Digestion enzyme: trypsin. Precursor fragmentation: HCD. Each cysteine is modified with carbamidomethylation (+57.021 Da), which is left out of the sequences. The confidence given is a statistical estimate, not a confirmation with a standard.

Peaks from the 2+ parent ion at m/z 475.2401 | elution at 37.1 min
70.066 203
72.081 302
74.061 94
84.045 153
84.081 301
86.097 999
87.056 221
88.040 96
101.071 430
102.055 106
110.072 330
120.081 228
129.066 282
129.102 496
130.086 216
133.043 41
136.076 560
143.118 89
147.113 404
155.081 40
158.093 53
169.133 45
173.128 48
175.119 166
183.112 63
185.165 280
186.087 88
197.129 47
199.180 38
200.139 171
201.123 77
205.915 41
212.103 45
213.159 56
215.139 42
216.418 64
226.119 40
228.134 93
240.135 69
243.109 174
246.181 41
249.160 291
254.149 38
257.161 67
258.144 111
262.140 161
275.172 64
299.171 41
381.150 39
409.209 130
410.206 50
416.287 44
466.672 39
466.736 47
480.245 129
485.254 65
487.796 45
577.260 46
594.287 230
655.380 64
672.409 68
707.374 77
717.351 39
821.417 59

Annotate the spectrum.
147.113: y1, 262.140: y2, 409.209: y3, 480.245: y4, 594.287: y5, 707.374: y6, 821.417: y7, 129.066: b2, 243.109: b3, 129.102: y1-H2O, 130.086: y1-NH3, 577.260: y5-NH3, 101.071: a2, 299.171: internal-ANI, 84.081: imm K-NH3, 86.097: imm L/I, 87.056: imm N, 88.040: imm D, 120.081: imm F

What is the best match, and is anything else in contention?
GANINAFDK, probability 99%

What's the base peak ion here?
m/z 86.097 represents imm L/I, namely the immonium ion of leucine or isoleucine.

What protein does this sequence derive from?
Serine/threonine-protein phosphatase 6 regulatory ankyrin repeat subunit A (Ankrd28, Q505D1), residues 163 to 171; the same sequence is also encoded elsewhere (other genes: 1).